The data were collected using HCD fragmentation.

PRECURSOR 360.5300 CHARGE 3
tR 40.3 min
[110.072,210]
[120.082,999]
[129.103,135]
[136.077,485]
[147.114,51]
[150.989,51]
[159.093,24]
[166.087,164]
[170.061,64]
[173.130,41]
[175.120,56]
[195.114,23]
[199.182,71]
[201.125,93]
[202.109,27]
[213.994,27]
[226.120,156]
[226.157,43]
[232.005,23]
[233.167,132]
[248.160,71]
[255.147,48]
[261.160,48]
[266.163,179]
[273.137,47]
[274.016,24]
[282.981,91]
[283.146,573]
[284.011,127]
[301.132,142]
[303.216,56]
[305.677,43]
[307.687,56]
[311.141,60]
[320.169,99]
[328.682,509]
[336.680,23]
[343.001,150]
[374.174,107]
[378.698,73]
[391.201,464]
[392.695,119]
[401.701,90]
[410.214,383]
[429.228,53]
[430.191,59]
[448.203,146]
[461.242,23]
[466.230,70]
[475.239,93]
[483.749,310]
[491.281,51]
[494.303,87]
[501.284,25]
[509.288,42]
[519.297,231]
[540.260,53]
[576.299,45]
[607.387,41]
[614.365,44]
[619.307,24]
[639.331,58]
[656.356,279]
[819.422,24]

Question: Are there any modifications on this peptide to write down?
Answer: No reportable modification.

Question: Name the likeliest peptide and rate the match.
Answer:
1. LFYHKPQF 0.99

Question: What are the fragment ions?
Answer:
110.072  immonium H
120.082  immonium F
136.077  immonium Y
166.087  y1
226.120  internal PQ
226.157  internal KP
233.167  a2
261.160  b2
266.163  internal HK
273.137  internal YH-CO
283.146  internal FY-CO
301.132  internal YH
311.141  internal FY
320.169  y5-NH3^2+
328.682  y5^2+
336.680  b5-NH3^2+
374.174  y3-NH3
391.201  y3
401.701  y6-NH3^2+
410.214  y6^2+
429.228  internal YHK
448.203  internal FYH
475.239  y7-NH3^2+
483.749  y7^2+
501.284  y4-H2O
519.297  y4
576.299  internal FYHK
639.331  y5-NH3
656.356  y5
819.422  y6

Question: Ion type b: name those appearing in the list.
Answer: b2.

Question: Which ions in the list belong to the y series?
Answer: y1, y3, y4, y5, y6 and y7.